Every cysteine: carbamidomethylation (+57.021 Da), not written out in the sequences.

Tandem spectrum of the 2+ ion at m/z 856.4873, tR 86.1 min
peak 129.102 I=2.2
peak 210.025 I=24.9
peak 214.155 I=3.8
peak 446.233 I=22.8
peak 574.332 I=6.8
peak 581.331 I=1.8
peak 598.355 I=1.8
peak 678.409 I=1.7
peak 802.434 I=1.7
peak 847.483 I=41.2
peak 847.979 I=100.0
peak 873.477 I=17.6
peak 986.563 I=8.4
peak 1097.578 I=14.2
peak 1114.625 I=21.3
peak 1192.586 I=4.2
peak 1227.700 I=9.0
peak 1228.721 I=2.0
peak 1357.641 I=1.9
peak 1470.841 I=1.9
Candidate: QIDKIQLAEVKPSSR
Confidence: 0.99
Also possible: nothing close
PTMs: none | Chemical formula: C74H130N22O24 | Precursor error: -1.6 ppm | Explained intensity: 88% | Backbone bonds with an ion: 9 of 14 | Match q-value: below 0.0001 | Source protein: Probable ATP-binding protein YbiT (ybiT, Q88IR3) | Residues: 288-302 | Organism: Pseudomonas putida | Neutral mass: 1710.960 Da | Order not fixed by the main ion series: Q1-I2, E9-V10, P12-R15
Fragment ions:
* 214.155 = a2
* 446.233 = y4
* 574.332 = y5
* 581.331 = b5-NH3
* 598.355 = b5
* 678.409 = y12 2+
* 802.434 = y7
* 847.483 = precursor-H2O 2+
* 847.979 = precursor-NH3 2+
* 873.477 = y8
* 986.563 = y9
* 1097.578 = y10-NH3
* 1114.625 = y10
* 1227.700 = y11
* 1470.841 = y13

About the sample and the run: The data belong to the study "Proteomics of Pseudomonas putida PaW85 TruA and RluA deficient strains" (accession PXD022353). Sample species: Pseudomonas putida KT2440. Experimental condition: strain: PaW85 (KT2440 isogenic); material: whole cells; genotype: wild type; medium: M9 glucose + casamino acids; time: mid-log phase. Proteins were subjected to digestion with trypsin. Acquired on LTQ Orbitrap XL.